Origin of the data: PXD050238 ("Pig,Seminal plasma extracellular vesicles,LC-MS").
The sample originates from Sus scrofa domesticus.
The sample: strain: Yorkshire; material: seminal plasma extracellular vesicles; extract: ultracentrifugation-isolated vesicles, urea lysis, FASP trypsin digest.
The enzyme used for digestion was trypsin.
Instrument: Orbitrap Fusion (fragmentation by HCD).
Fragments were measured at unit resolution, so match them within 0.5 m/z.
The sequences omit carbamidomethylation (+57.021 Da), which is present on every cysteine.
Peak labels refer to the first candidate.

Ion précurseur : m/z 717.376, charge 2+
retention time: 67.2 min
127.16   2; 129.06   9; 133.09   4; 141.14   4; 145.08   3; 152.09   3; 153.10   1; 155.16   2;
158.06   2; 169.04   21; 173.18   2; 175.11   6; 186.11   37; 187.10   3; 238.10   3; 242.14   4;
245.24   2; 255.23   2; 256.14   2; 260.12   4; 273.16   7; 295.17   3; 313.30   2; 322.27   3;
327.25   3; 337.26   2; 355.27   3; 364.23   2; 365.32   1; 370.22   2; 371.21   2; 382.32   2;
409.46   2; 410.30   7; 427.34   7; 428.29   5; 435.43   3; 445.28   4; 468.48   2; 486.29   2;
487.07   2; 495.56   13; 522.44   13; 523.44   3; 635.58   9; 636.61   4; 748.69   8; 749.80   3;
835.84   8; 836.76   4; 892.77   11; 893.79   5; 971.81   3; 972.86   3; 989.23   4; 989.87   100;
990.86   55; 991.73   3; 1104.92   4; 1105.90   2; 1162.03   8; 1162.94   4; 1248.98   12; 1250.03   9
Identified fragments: 989.87 is y_9, 990.86 is y_9 iso1, 186.11 is b_2, 169.04 is b_2-NH3, 495.56 is y_9^2, 522.44 is y_4, 1248.98 is y_12, 892.77 is y_8, 635.58 is y_5, 1250.03 is y_12 iso1, 1162.03 is y_11, 835.84 is y_7, 748.69 is y_6, 273.16 is b_3, 427.34 is b_5-H2O, 893.79 is y_8 iso1, 1162.94 is y_11 iso1, 445.28 is b_5, 836.76 is y_7 iso1, 1104.92 is y_10, 636.61 is y_5 iso1, 322.27 is y_2, 749.80 is y_6 iso1, 523.44 is y_4 iso1, 435.43 is y_3, 313.30 is b_4-NH3, 256.14 is b_3-NH3, 1105.90 is y_10 iso1
Candidate sequences: {"GQSGDPGSLLSLFR": 0.99}
Modified residues: none
Chemical formula: C62H100N18O21
Calculated mass: 1432.7310 Da
Backbone bonds with an ion: 11 of 13
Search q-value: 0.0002
Measured neutral mass: 1432.737 Da
Residues the ladder does not order: G1-Q2, F13-R14